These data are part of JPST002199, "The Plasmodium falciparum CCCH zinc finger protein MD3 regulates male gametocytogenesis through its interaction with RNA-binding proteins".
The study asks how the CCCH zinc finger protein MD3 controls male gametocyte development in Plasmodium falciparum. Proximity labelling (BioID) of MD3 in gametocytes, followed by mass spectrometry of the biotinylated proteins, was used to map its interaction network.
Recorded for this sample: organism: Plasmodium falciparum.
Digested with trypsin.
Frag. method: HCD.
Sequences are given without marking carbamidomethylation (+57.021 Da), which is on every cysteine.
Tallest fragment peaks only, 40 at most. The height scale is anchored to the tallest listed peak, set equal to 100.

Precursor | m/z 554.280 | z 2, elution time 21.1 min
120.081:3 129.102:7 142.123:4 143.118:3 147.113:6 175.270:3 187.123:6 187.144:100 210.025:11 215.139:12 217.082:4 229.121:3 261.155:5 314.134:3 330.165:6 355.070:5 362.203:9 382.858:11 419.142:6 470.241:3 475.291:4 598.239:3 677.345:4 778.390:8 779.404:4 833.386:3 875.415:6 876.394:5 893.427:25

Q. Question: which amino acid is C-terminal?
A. K, that is, lysine.

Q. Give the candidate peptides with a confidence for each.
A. TIDTSDLTNK [99%]

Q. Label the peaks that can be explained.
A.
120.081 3 ?
129.102 7 y1-H2O+
142.123 4 ?
143.118 3 ?
147.113 6 y1+
175.270 3 ?
187.123 6 ?
187.144 100 a2+
210.025 11 ?
215.139 12 b2+
217.082 4 internal DT
229.121 3 ?
261.155 5 y2+
314.134 3 ?
330.165 6 b3+
355.070 5 ?
362.203 9 y3+
382.858 11 ?
419.142 6 internal DTSD
470.241 3 ?
475.291 4 y4+
598.239 3 ?
677.345 4 y6+
778.390 8 y7+
779.404 4 ?
833.386 3 ?
875.415 6 y8-H2O+
876.394 5 y8-NH3+
893.427 25 y8+